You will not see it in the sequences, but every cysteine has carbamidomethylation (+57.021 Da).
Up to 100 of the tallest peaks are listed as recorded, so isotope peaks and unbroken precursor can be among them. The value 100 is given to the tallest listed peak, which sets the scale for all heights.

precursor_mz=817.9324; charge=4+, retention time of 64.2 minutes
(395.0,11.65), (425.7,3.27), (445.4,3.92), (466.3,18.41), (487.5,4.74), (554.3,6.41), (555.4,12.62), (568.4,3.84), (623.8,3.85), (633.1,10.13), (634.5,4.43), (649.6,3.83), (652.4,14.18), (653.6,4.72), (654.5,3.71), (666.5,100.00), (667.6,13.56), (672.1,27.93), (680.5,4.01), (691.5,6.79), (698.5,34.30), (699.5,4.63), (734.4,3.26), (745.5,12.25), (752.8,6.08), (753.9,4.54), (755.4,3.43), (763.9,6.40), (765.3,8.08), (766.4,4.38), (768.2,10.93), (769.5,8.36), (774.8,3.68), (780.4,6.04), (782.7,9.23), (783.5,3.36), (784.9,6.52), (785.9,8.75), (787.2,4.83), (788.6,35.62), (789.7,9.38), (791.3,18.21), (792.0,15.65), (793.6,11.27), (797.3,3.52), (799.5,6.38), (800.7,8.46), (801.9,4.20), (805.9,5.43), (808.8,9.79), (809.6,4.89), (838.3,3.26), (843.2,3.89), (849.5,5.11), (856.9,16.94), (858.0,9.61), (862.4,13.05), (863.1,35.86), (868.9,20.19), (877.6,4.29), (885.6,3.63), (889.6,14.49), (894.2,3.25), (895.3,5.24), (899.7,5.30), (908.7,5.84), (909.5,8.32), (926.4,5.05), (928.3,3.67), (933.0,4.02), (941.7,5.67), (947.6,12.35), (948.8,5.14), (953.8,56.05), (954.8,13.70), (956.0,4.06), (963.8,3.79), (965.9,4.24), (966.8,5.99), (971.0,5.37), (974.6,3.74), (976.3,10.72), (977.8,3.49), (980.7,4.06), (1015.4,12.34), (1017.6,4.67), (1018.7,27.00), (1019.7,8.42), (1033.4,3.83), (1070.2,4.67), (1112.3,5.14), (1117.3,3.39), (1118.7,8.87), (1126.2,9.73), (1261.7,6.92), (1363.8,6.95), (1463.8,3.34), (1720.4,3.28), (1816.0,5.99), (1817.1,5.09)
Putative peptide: LQDPLVPIAAPTM(ox)PPSGPQPNLETPPQPPPR (0.90)
Formula: C147H234N38O44S
Error: +1.3 ppm
Matched intensity: 40%
Protein: Synaptojanin-1 (Synj1, Q8CHC4)
Location: 1257-1287
Taxon: Mus musculus
Stretches of unproven order: L1-V6, P7-A9, A10-M13, S16-Q19, P20-E23, P26-Q27, P28-R31
Marked peaks: 666.5: b6, 953.8: y18++, 788.6: y7, 672.1: y12++, 1018.7: b10 or y9, 466.3: y4, 856.9: y16++, 889.6: y8, 667.6: b6 M+1, 947.6: b9, 745.5: b7-H2O, 395.0: y7++, 1126.2: y21++ or b22++, 789.7: y7 M+1, 1363.8: b13, 691.5: y6, 948.8: b9 M+1, 445.4: y8++

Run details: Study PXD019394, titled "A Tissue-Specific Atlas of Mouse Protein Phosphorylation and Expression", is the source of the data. Organism(s): Mus musculus. Sample details: run type: fraction series; material: brain; extract: whole proteome, in-gel tryptic digest; fraction: 3. Digestion of the proteins employed trypsin. The spectra come from LTQ Orbitrap, and fragmentation was by CID. Fragment masses are of low resolution, good to about 0.5 m/z.